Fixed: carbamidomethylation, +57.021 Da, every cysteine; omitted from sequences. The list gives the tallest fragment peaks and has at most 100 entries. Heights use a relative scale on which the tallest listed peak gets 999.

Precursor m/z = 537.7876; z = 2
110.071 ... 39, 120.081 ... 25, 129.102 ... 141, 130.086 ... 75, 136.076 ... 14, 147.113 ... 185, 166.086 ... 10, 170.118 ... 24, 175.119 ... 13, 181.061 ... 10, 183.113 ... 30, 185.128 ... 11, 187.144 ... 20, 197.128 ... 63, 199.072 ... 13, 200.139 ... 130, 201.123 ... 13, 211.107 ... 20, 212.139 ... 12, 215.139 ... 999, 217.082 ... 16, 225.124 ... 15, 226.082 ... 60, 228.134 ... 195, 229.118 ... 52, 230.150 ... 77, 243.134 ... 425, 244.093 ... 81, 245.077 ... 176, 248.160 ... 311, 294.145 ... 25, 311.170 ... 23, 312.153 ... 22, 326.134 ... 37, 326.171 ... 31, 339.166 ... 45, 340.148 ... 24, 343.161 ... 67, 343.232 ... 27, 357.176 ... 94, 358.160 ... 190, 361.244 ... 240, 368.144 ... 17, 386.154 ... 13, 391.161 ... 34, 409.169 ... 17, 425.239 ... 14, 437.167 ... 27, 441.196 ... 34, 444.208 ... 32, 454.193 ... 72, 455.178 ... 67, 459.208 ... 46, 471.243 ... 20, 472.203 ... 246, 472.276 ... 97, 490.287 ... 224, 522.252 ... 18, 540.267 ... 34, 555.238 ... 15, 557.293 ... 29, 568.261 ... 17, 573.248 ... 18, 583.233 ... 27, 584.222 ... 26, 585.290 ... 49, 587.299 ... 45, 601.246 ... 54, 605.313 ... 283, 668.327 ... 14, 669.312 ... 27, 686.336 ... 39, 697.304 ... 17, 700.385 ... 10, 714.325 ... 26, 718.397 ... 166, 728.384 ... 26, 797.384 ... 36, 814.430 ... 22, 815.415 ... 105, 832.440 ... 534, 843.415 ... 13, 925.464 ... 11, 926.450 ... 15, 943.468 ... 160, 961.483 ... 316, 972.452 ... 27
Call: IENLDELTK
Probability correct: 0.99
Elemental formula: C46H79N11O18
Mass error: +0.2 ppm
Share of listed intensity explained: 84%
Bonds covered: 8 of 8
From protein: Dynein axonemal assembly factor 1 homolog (LOC118272041, A0A9R0EM61)
Residues: 227-235
Measured neutral mass: 1073.561 Da
Order taken from the database: none
Peak labels:
y1 147.11
y2 248.16
y3 361.24
y4 490.29
y5 605.31
y6 718.40
y7 832.44
y8 961.48
b2 243.13
b3 357.18
b5 585.29
b6 714.33
y1-H2O 129.10
y1-NH3 130.09
y2-H2O 230.15
y3-H2O 343.23
y4-H2O 472.28
y5-H2O 587.30
y6-H2O 700.39
y7-H2O 814.43
y7-NH3 815.42
y8-H2O 943.47
b2-H2O 225.12
b3-H2O 339.17
b3-NH3 340.15
b5-NH3 568.26
b6-NH3 697.30
a2 215.14
a5 557.29
a6 686.34
int(NL-CO) 200.14
int(LD-CO) 201.12
int(DE-CO) 217.08
int(EN-H2O) 226.08
int(NL) 228.13
int(LD) 229.12
int(EN) 244.09
int(DE) 245.08
int(NLD) 343.16
int(LDE) 358.16
int(DELT) 459.21
int(LDEL) 471.24
int(ENLD) 472.20

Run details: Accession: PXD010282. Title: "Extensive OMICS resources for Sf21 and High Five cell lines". The study's record names Spodoptera frugiperda and Trichoplusia ni. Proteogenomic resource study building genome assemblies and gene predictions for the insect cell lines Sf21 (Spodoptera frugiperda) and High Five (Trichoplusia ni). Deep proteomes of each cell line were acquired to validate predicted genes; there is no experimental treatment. Recorded for this sample: strain: Sf21; material: cells; extract: tryptic peptides, high pH reversed-phase prefractionated; method: MaxQuant Andromeda peak list, HCD FTMS. The protein sample was treated with trypsin for digestion. Note that fragments of known charge are reported as if singly charged.